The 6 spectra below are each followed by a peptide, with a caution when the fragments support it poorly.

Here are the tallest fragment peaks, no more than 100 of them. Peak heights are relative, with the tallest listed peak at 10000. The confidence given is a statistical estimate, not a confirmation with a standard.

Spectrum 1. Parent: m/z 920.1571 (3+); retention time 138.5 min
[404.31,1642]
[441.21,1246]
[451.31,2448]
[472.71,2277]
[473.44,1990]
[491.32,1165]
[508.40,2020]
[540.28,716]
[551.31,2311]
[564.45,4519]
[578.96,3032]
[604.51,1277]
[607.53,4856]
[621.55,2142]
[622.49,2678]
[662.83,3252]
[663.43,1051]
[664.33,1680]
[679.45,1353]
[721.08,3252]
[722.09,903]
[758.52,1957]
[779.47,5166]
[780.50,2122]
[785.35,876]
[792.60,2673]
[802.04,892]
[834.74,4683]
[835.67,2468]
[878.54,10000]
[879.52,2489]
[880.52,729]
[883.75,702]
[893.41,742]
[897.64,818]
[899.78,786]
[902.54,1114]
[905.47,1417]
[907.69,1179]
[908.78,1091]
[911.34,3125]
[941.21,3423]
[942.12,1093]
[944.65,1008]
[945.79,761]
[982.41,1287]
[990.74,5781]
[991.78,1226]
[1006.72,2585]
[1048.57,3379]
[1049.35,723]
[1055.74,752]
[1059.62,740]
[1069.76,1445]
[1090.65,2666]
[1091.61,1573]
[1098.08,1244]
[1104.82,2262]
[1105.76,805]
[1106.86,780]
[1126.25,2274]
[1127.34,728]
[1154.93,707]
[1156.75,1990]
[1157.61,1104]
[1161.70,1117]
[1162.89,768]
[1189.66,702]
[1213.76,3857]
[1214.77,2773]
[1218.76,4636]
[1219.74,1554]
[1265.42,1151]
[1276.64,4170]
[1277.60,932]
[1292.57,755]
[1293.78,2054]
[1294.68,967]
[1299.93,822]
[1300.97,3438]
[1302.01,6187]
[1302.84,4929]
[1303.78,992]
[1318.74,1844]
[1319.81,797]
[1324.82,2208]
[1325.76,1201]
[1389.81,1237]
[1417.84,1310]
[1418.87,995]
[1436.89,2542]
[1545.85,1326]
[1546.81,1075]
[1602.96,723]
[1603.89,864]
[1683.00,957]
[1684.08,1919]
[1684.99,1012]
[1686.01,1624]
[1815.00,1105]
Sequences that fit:
* (tmtpro)-MDIDVPDVEVQGPDWH(cam)LK(tmtpro), probability 0.75
Explained peaks: [(451.31, "y1"), (551.31, "b2"), (564.45, "y2"), (578.96, "y6^2+"), (607.53, "y7^2+"), (664.33, "b3"), (721.08, "y9^2+"), (758.52, "y3"), (779.47, "b4"), (780.50, "b4 13C"), (785.35, "y10^2+"), (802.04, "b12^2+"), (834.74, "y11^2+"), (878.54, "b5"), (879.52, "b5 13C"), (883.75, "y12-H2O^2+"), (941.21, "y13^2+"), (944.65, "y4"), (945.79, "y4 13C"), (990.74, "y14^2+"), (1059.62, "y5"), (1090.65, "b7"), (1091.61, "b7 13C"), (1098.08, "b16^2+"), (1104.82, "y16^2+"), (1154.93, "b17^2+"), (1156.75, "y6"), (1157.61, "y6 13C"), (1161.70, "a8"), (1189.66, "b8"), (1213.76, "y7"), (1214.77, "y7 13C"), (1318.74, "b9"), (1319.81, "b9 13C"), (1417.84, "b10"), (1418.87, "b10 13C"), (1545.85, "b11"), (1546.81, "b11 13C"), (1602.96, "b12"), (1603.89, "b12 13C"), (1815.00, "b14")]

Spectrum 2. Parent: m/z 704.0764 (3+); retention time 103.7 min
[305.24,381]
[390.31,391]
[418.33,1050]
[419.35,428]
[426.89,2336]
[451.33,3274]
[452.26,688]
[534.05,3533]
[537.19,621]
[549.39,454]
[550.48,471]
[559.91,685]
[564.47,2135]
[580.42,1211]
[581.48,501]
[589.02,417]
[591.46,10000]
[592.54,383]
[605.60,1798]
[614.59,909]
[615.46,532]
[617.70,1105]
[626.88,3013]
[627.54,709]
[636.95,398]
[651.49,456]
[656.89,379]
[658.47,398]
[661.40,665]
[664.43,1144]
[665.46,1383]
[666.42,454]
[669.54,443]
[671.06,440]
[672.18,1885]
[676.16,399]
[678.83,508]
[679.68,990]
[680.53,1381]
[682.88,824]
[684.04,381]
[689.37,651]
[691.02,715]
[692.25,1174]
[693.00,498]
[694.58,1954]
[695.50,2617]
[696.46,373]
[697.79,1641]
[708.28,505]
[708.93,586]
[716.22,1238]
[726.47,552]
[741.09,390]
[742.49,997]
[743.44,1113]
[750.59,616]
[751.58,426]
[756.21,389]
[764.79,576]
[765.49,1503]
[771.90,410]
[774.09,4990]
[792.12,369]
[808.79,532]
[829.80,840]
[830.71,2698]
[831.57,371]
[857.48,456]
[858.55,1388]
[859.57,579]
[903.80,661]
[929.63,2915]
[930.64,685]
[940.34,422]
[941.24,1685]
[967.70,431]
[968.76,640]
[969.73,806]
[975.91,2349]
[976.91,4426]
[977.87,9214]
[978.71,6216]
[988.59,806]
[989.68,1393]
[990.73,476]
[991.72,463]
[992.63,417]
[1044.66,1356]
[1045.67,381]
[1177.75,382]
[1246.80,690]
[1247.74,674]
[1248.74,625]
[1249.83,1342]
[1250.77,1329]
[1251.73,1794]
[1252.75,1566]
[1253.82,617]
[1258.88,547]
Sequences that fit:
* (tmtpro)-K(tmtpro)DVDN(deam)AYMIK(tmtpro), probability 0.99
Monoisotopic mass: 2109.1962 Da | Species: Homo sapiens
Explained peaks: [(426.89, "b2^2+"), (451.33, "y1"), (452.26, "y1 13C"), (534.05, "b4^2+"), (564.47, "y2"), (580.42, "y7^2+"), (591.46, "b5^2+"), (626.88, "b6^2+"), (695.50, "y3"), (696.46, "y3 13C"), (774.09, "b8^2+"), (830.71, "b9^2+"), (858.55, "y4"), (859.57, "y4 13C"), (929.63, "y5"), (930.64, "y5 13C"), (1044.66, "y6"), (1045.67, "y6 13C")]

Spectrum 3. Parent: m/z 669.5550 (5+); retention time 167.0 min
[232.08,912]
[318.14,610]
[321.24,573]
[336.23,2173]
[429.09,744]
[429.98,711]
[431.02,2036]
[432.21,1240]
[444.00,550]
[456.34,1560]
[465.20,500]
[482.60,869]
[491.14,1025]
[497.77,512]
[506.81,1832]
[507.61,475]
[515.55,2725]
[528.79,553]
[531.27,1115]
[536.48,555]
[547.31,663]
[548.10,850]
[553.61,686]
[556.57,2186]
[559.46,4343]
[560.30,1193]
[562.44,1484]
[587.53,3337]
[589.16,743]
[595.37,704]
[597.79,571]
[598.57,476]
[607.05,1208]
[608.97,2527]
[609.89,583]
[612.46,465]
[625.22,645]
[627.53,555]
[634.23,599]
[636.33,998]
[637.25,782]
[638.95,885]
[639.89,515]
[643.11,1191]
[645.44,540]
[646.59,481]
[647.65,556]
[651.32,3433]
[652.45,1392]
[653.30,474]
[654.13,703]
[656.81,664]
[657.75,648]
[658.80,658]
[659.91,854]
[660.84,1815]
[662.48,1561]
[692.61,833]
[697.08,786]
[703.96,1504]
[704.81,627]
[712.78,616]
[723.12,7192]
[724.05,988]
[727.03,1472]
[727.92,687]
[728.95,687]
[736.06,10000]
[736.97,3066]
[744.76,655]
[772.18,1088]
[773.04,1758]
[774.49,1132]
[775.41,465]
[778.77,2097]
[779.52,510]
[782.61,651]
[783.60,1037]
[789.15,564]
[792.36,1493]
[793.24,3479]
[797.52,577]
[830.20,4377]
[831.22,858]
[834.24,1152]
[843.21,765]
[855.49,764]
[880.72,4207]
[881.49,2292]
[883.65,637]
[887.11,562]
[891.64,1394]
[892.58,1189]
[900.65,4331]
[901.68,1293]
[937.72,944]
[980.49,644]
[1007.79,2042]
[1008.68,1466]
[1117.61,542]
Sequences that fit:
* (tmtpro)-LQVEHTVTEEITDVDLVHAQIHVAEGR selected as M+1, probability 0.80
Explained peaks: [(232.08, "y2"), (456.34, "b5^2+"), (482.60, "y13^3+"), (506.81, "b6^2+"), (515.55, "y14^3+"), (531.27, "y5"), (556.57, "b7^2+"), (559.46, "y10^2+"), (587.53, "y16^3+"), (607.05, "b8^2+"), (608.97, "y11^2+"), (645.44, "b3"), (651.32, "y6-NH3"), (652.45, "y6-NH3 13C"), (723.12, "y13^2+"), (736.06, "b10^2+"), (774.49, "b4"), (775.41, "b4 13C"), (792.36, "b11^2+"), (830.20, "y15^2+"), (880.72, "y16^2+"), (900.65, "b13^2+"), (980.49, "y9"), (1007.79, "b15^2+"), (1117.61, "y10")]

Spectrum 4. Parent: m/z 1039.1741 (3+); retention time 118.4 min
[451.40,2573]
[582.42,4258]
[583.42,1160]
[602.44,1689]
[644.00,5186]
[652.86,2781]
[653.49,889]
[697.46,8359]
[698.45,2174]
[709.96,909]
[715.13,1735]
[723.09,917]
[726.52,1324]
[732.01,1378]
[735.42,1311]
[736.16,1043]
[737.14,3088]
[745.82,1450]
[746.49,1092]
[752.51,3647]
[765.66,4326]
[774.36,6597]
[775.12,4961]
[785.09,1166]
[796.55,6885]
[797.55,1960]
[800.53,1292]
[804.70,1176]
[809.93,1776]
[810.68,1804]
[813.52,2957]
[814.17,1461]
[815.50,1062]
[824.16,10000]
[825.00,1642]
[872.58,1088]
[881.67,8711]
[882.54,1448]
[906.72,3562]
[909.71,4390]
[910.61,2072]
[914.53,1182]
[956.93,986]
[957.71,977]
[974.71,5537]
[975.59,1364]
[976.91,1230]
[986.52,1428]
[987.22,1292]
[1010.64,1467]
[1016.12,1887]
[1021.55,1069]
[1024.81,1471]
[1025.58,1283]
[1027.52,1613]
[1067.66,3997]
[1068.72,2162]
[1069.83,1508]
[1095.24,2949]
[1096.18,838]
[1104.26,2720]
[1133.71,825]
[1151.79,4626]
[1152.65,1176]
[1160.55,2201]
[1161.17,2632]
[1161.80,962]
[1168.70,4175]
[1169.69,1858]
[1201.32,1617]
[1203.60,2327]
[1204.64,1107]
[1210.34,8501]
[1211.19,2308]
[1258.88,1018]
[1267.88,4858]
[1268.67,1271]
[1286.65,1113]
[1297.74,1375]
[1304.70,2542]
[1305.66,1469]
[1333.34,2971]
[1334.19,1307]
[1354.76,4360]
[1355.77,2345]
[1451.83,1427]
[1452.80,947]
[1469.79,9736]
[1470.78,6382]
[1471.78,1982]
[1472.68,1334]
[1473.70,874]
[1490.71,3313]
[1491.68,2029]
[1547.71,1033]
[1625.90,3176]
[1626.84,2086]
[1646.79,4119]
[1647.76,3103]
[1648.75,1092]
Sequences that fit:
* (tmtpro)-HTQENC(cam)ETWGVN(deam)GETGTLVDMK(tmtpro), probability 0.98
Monoisotopic mass: 3114.4883 Da | Species: Homo sapiens
Explained peaks: [(451.40, "y1"), (582.42, "y2"), (583.42, "y2 13C"), (602.44, "b7^2+"), (652.86, "b8^2+"), (697.46, "y3"), (698.45, "y3 13C"), (735.42, "y11^2+"), (774.36, "b10^2+"), (785.09, "y12^2+"), (796.55, "y4"), (797.55, "y4 13C"), (800.53, "b4"), (813.52, "y13^2+"), (824.16, "b11^2+"), (872.58, "b12-H2O^2+"), (881.67, "b12^2+"), (906.72, "y14^2+"), (909.71, "y5"), (910.61, "y5 13C"), (914.53, "b5"), (974.71, "b14^2+"), (1010.64, "y6"), (1016.12, "b15-H2O^2+"), (1021.55, "y16^2+"), (1067.66, "y7"), (1068.72, "y7 13C"), (1104.26, "b17^2+"), (1160.55, "b18^2+"), (1168.70, "y8"), (1169.69, "y8 13C"), (1203.60, "b7"), (1204.64, "b7 13C"), (1210.34, "b19^2+"), (1267.88, "b20^2+"), (1286.65, "b8-H2O"), (1297.74, "y9"), (1304.70, "b8"), (1305.66, "b8 13C"), (1333.34, "b21^2+"), (1354.76, "y10"), (1355.77, "y10 13C"), (1469.79, "y11"), (1470.78, "y11 13C"), (1490.71, "b9"), (1491.68, "b9 13C"), (1547.71, "b10"), (1625.90, "y13"), (1626.84, "y13 13C"), (1646.79, "b11"), (1647.76, "b11 13C")]

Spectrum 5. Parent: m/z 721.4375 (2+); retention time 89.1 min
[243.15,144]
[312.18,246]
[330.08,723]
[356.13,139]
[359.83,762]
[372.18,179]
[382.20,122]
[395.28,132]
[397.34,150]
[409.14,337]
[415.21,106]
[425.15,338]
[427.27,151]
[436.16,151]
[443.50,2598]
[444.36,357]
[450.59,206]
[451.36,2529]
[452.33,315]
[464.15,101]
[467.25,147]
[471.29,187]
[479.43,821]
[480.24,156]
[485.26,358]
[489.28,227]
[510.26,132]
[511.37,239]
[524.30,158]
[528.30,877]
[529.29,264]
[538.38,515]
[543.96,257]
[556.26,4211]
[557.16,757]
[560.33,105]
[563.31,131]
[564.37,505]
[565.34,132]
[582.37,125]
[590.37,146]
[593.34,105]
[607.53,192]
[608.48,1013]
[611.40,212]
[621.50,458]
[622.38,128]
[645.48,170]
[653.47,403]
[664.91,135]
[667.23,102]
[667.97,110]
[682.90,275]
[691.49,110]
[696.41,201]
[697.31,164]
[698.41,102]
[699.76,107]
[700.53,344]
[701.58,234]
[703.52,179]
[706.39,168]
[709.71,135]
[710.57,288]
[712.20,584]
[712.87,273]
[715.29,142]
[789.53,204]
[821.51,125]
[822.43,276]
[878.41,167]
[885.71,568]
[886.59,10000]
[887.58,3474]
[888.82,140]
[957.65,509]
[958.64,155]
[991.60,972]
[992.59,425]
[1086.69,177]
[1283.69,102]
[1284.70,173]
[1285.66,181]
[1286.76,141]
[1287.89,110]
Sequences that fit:
* IIEEAPAPGIK(tmtpro), probability 0.99
Monoisotopic mass: 1440.8513 Da | Species: Homo sapiens
Explained peaks: [(451.36, "y1"), (452.33, "y1 13C"), (479.43, "y7^2+"), (485.26, "b4"), (528.30, "a5"), (538.38, "b5-H2O"), (543.96, "y8^2+"), (556.26, "b5"), (557.16, "b5 13C"), (564.37, "y2"), (565.34, "y2 13C"), (608.48, "y9^2+"), (621.50, "y3"), (622.38, "y3 13C"), (653.47, "b6"), (696.41, "a7"), (700.53, "y4-H2O"), (789.53, "y5"), (886.59, "y6"), (887.58, "y6 13C"), (957.65, "y7"), (958.64, "y7 13C"), (991.60, "b10"), (992.59, "b10 13C")]

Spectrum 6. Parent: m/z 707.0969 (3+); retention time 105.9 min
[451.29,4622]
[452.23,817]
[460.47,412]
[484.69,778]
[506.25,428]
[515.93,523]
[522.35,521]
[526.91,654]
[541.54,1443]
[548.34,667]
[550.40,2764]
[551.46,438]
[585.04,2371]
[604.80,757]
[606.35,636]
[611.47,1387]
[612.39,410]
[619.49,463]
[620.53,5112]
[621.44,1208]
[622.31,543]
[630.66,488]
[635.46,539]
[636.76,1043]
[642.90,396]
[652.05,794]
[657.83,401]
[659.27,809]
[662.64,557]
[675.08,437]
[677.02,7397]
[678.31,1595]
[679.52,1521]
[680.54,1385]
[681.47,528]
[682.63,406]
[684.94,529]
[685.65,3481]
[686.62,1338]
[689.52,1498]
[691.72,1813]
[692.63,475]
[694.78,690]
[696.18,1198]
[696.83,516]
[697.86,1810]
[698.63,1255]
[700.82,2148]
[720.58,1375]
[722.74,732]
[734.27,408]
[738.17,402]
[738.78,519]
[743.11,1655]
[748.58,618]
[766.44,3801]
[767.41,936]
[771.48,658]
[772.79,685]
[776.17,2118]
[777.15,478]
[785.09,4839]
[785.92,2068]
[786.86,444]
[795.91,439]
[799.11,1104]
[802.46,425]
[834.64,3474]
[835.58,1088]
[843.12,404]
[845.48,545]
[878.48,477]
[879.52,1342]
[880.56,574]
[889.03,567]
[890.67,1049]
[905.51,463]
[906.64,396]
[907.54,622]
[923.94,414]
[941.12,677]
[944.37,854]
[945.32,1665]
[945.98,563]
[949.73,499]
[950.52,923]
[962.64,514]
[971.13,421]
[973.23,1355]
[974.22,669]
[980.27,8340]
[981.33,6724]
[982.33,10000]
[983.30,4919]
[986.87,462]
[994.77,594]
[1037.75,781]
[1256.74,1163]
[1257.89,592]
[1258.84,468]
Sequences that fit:
* (tmtpro)-K(tmtpro)AC(cam)LSALSEVK(tmtpro) selected as M+1, probability 0.99
Monoisotopic mass: 2117.2700 Da | Species: Homo sapiens
Explained peaks: [(451.29, "y1"), (452.23, "y1 13C"), (541.54, "b4^2+"), (550.40, "y2"), (551.46, "y2 13C"), (585.04, "b5^2+"), (611.47, "b6-H2O^2+"), (620.53, "b6^2+"), (677.02, "b7^2+"), (691.72, "y10^2+"), (700.82, "precursor-H2O^3+"), (720.58, "b8^2+"), (766.44, "y4"), (767.41, "y4 13C"), (776.17, "b9-H2O^2+"), (785.09, "b9^2+"), (834.64, "b10^2+"), (879.52, "y5"), (880.56, "y5 13C"), (950.52, "y6 or b3-H2O"), (1037.75, "y7")]

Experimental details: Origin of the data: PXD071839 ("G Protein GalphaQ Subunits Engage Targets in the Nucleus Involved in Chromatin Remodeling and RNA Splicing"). Taxonomy: Homo sapiens. The digestion used trypsin. The spectra come from Orbitrap Fusion, and fragmentation was by CID. Fragment masses are of low resolution, good to about 0.5 m/z.